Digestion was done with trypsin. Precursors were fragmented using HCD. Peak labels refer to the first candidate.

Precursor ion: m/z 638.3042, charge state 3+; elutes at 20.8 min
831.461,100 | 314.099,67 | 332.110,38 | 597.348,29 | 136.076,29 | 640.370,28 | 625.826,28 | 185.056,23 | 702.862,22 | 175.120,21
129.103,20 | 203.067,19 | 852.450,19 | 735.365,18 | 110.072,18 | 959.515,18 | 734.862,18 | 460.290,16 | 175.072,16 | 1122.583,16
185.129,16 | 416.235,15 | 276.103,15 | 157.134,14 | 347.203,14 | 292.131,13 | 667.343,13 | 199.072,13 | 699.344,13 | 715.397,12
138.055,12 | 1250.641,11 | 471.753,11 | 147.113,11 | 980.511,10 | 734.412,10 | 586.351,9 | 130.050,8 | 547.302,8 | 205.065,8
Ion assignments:
110.072,H immonium
136.076,Y immonium
157.134,int(IA-CO)
175.072,a2
175.120,y1
185.056,b2-H2O
185.129,int(IA)
203.067,b2
205.065,int(M(+15.99)G)
276.103,int(AM(+15.99)G)
292.131,int(YQ)
314.099,b3-H2O
332.110,b3
347.203,y3
416.235,y7^2+
460.290,y4
471.753,y8-NH3^2+
597.348,y5
625.826,y11^2+
667.343,y12-CH4SO^2+
699.344,y12^2+
702.862,y13-CH4SO^2+
734.412,y6
734.862,y13^2+
735.365,y13^2+ isotope
831.461,y7
959.515,y8
1122.583,y9
1250.641,y11
Proposed peptide: DSEIAM(+15.99)GAYQPHHLATR
Estimated probability: 99%
Mods: oxidation on M6
Error: +0.5 ppm
Bond coverage: 13 of 16
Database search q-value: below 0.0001
Observed mass: 1911.891 Da